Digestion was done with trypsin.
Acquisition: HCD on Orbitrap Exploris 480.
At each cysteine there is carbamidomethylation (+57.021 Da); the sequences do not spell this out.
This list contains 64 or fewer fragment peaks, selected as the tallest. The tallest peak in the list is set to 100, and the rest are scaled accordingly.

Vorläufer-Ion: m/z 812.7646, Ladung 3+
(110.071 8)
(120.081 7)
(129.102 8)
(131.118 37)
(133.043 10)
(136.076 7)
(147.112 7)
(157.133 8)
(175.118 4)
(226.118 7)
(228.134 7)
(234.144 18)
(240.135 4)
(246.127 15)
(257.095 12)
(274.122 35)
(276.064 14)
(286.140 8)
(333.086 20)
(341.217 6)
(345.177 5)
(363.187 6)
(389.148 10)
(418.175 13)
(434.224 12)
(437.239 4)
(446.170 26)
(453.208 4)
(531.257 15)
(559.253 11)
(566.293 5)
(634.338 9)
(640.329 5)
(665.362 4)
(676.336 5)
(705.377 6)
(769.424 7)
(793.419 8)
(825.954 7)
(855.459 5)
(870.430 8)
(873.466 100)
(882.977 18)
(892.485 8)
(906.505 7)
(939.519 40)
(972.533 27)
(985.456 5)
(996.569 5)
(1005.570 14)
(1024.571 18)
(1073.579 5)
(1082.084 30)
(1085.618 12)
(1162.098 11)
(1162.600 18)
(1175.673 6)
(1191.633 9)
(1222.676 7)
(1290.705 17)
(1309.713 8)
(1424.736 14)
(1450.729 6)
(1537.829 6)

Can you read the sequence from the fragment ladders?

Precursor m/z 812.7646 at 3+ works out to 2435.272 Da neutral mass.

Here is the y series, read from the C-terminus and starting from water plus a proton (19.018):
y1 147.112: +128.094 = K
y2 234.144: +87.032 = S
y3 363.187: +129.043 = E
y4 434.224: +71.037 = A
y6 634.338: +200.114 = a gap that could be L/I + S, or T + V
y7 705.377: +71.039 = A
y9 873.466: +168.089 = a gap that could be A + P
y10 972.533: +99.067 = V
y11 1085.618: +113.085 = L/I
y12 1222.676: +137.058 = H
y13 1309.713: +87.037 = S
y14 1424.736: +115.023 = D
y15 1537.829: +113.093 = L/I
Last y ion to MH+: 898.45 = an unassigned stretch

Reading from the N-terminal end, the b series starts at a proton (1.007):
b2 274.122: +273.115 = a gap that could be C(+57.02) + L/I, or S + W
b3 389.148: +115.026 = D
b4 446.170: +57.022 = G
b5 559.253: +113.083 = L/I

Given the precursor mass, the b ion at 559.253 and the y ion at 1537.829 break bonds that are 340.20 apart: an unassigned stretch

These steps get as far as [gap 273.115]DGL[gap 340.20]LDSHLV[gap 168.089]A[gap 200.114]AESK, leaving the gaps open. Leu and Ile weigh the same, so both are written L.

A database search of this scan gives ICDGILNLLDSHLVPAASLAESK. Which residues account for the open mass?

273.115: IC[+57.0215], 273.115 by calculation
340.20: LNL, 340.211 by calculation
168.089: PA, 168.090 by calculation
200.114: SL, 200.116 by calculation
The whole peptide comes to 2435.273 Da, against 2435.272 measured.

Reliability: high, 99%
Explained peaks: [(110.071, "imm H"), (129.102, "y1-H2O"), (133.043, "imm C(cam)"), (147.112, "y1"), (228.134, "internal-LN"), (234.144, "y2"), (240.135, "internal-PAA"), (246.127, "a2"), (274.122, "b2"), (276.064, "internal-CD"), (286.140, "internal-DGI"), (333.086, "internal-CDG"), (341.217, "internal-ILN"), (345.177, "y3-H2O"), (363.187, "y3"), (389.148, "b3"), (418.175, "a4"), (434.224, "y4"), (437.239, "y9^2+"), (446.170, "b4"), (453.208, "internal-LDSH"), (531.257, "a5"), (559.253, "b5"), (634.338, "y6"), (676.336, "b12^2+"), (705.377, "y7"), (825.954, "y16^2+"), (855.459, "y9-H2O"), (873.466, "y9"), (882.977, "y17^2+"), (939.519, "y18^2+"), (972.533, "y10"), (1024.571, "y20^2+"), (1073.579, "y21-NH3^2+"), (1082.084, "y21^2+"), (1085.618, "y11"), (1162.098, "y22^2+"), (1162.600, "y22^2+ 13C"), (1222.676, "y12"), (1309.713, "y13"), (1424.736, "y14"), (1537.829, "y15")]